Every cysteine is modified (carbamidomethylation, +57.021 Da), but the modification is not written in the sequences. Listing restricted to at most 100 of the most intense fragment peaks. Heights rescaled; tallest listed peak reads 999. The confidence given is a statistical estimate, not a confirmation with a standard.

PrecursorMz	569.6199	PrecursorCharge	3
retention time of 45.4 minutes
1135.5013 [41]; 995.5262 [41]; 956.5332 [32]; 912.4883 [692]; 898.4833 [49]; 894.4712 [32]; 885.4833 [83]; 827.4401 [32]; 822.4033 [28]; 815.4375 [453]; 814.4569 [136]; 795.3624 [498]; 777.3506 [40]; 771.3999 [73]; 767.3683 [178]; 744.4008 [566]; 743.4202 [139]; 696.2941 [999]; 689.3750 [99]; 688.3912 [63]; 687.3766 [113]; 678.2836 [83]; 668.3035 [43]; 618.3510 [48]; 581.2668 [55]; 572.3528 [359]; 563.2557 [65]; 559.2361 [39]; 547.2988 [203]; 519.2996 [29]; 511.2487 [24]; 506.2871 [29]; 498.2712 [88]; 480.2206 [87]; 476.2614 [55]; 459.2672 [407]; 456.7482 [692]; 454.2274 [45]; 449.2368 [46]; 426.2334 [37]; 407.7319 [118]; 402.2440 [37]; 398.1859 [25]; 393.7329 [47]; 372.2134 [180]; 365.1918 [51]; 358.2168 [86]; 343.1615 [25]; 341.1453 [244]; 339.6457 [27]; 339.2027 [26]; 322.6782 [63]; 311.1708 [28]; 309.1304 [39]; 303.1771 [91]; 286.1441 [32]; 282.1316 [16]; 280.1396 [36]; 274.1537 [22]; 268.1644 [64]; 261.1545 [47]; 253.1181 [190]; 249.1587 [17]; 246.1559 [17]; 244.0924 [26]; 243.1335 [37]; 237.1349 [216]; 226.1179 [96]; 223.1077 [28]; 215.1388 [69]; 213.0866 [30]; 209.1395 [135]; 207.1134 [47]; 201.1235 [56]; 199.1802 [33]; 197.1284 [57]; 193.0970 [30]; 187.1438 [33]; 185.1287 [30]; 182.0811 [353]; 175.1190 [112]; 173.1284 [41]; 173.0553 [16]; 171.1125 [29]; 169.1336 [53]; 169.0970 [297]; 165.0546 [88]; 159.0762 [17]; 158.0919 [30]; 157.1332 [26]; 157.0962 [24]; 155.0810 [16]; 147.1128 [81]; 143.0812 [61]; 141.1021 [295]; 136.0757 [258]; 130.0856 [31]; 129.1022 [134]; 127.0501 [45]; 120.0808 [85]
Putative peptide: HVGADTDVPAGDIGVGAR (confident, 99%)
Modified residues: none
Molecular formula: C71H115N23O26
Calculated mass: 1705.8384 Da
Intensity explained: 67%
Bond coverage: 15 of 17
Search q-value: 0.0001
Peak identities:
  175.12 y1
  246.16 y2
  303.18 y3
  402.24 y4
  459.27 y5
  572.35 y6
  687.38 y7
  744.40 y8
  815.44 y9
  912.49 y10
  456.75 y10^2+
  506.29 y11^2+
  237.13 b2
  365.19 b4
  480.22 b5
  581.27 b6
  696.29 b7
  795.36 b8
  398.19 b8^2+
  1135.50 b12
  158.09 y1-17
  894.47 y10-18
  563.26 b6-18
  282.13 b6-18^2+
  678.28 b7-18
  339.65 b7-18^2+
  777.35 b8-18
  209.14 a2
  668.30 a7
  767.37 a8
  129.10 int VG-28
  141.10 int PA-28
  157.10 int VG
  169.10 int PA
  169.13 int VP-28
  171.11 int IG
  173.06 int GD
  197.13 int VP
  226.12 int PAG
  244.09 int GAD
  268.16 int VPA
  341.15 int PAGD
  343.16 int VGAD
  454.23 int PAGDI
  511.25 int PAGDIG

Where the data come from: Sample source (organism): Giardia lamblia ATCC 50803. Recorded for this sample: material: trophozoite cells; medium: TYI-S-33; strain: WB-C6; genotype: parental, metronidazole sensitive. Proteolysis was carried out with trypsin. The instrument in this experiment was Q Exactive Plus; ions were fragmented by HCD.